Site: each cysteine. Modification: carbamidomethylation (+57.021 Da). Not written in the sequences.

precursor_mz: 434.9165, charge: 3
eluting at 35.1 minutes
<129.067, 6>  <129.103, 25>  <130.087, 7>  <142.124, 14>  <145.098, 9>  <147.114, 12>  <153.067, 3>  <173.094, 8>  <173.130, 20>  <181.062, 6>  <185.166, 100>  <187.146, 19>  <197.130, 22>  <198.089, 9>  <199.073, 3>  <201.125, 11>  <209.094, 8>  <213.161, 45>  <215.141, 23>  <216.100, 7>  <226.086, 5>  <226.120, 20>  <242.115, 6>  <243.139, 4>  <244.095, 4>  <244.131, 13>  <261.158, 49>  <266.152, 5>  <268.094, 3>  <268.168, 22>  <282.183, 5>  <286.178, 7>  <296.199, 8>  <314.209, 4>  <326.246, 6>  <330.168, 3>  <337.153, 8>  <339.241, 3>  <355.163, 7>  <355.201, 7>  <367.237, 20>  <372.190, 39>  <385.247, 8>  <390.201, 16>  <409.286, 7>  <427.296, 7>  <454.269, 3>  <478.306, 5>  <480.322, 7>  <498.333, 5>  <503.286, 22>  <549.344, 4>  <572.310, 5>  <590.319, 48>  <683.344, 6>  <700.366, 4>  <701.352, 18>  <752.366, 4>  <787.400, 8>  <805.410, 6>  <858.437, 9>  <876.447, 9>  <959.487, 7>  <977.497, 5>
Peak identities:
- 147.114: y1 +K
- 261.158: y2 +N
- 390.201: y3 +E
- 503.286: y4 +L
- 590.319: y5 +S
- 805.410: y7 +SQ
- 876.447: y8 +A
- 977.497: y9 +T
- 213.161: b2 +LV
- 326.246: b3 +I
- 427.296: b4 +T
- 498.333: b5 +A
- 129.103: y1-H2O
- 130.087: y1-NH3
- 244.131: y2-NH3
- 372.190: y3-H2O
- 243.139: y4-H2O 2+
- 572.310: y5-H2O
- 700.366: y6-H2O
- 701.352: y6-NH3
- 787.400: y7-H2O
- 858.437: y8-H2O
- 959.487: y9-H2O
- 409.286: b4-H2O
- 480.322: b5-H2O
- 185.166: a2
- 145.098: TA-CO internal
- 173.094: TA internal
- 173.130: SL-CO internal
- 187.146: IT-CO internal
- 197.130: IT-H2O internal
- 198.089: SQ-H2O internal
- 201.125: SL internal
- 215.141: IT internal
- 216.100: SQ internal
- 226.086: EN-H2O internal
- 244.095: EN internal
- 268.168: ITA-H2O internal
- 286.178: ITA internal
- 296.199: VIT-H2O internal
- 314.209: VIT internal
- 330.168: SLE internal
- 385.247: VITA internal
Best hit: LVITASQSLENK - 99%
Modified residues: none
Chemical formula: C56H99N15O20
Calculated monoisotopic mass: 1301.7191 Da
Precursor error: +6.6 ppm
Bonds covered: 9 of 11
Protein: DNA replication ATP-dependent helicase/nuclease DNA2 (DNA2, P51530)
Position in protein: 66-77
Protein's organism: Homo sapiens
Observed mass: 1301.728 Da

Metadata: Organism: Homo sapiens. The protease used was trypsin. Acquired with HCD fragmentation.